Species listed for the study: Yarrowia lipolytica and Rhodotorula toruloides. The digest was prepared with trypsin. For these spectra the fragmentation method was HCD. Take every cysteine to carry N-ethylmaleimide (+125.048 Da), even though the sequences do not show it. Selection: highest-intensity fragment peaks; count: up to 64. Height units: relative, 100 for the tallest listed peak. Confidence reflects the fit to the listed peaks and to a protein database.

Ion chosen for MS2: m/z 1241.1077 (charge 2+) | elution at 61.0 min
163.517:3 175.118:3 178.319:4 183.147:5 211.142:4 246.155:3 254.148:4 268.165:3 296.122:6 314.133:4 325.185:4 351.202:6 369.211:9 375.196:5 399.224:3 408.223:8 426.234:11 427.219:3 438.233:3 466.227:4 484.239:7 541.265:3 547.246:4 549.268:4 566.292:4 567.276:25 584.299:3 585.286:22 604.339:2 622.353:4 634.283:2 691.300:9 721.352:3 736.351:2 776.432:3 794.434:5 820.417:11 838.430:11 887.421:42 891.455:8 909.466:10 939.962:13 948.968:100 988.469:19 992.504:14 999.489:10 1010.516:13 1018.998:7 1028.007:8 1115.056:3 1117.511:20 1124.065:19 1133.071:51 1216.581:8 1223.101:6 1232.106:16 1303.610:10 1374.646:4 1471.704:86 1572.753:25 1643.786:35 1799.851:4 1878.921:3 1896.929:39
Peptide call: DTPIGTPGVATPASVETPVGSGDEAR
P(correct): 0.99
PTMs: none
Theoretical neutral mass: 2480.2031 Da
Cleavages seen: 20 of 25
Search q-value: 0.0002
Neutral mass: 2480.201 Da
Residues the ladder does not order: D1-T2, P7-V9, P18-V19, G22-D23
Ions assigned: y1 (175.118) | y2 (246.155) | y3 (375.196) | y5 (547.246) | y6 (634.283) | y7 (691.300) | y9 (887.421) | y10 (988.469) | y11 (1117.511) | y12 (1216.581) | y13 (1303.610) | y14 (1374.646) | y15 (1471.704) | y15^2 (736.351) | y16 (1572.753) | y17 (1643.786) | y20 (1896.929) | y20^2 (948.968) | y21^2 (999.489) | y22^2 (1028.007) | y24^2 (1133.071) | b3 (314.133) | b4 (427.219) | b5 (484.239) | b6 (585.286) | b9 (838.430) | b10 (909.466) | b11 (1010.516) | y20-H2O (1878.921) | y20-H2O^2 (939.962) | y22-H2O^2 (1018.998) | y24-H2O^2 (1124.065) | b3-H2O (296.122) | b5-H2O (466.227) | b6-H2O (567.276) | b8-H2O (721.352) | b9-H2O (820.417) | b10-H2O (891.455) | b11-H2O (992.504) | a4 (399.224) | precursor-H2O^2 (1232.106) | int PI-CO (183.147) | int PI (211.142) | int PGV (254.148) | int PIG (268.165) | int PGVA (325.185) | int TPIG (369.211) | int PGVAT (426.234)